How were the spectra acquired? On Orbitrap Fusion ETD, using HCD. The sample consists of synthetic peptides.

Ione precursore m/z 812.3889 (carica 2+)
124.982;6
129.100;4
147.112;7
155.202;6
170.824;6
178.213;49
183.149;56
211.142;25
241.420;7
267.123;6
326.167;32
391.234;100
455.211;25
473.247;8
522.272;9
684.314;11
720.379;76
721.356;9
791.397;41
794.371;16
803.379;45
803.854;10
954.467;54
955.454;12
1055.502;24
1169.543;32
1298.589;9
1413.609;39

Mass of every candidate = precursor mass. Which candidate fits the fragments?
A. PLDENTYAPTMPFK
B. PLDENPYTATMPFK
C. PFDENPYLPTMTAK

A fits best.

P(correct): 99%
What each peak is:
y1-H2O 129.100
y1 147.112
a2 183.149
b2 211.142
b3 326.167
y3 391.234
b4 455.211
y4 522.272
y6 720.379
y7 791.397
parent-H2O^2 803.379
parent-NH3^2 803.854
y8 954.467
y9 1055.502
y10 1169.543
y11 1298.589
y12 1413.609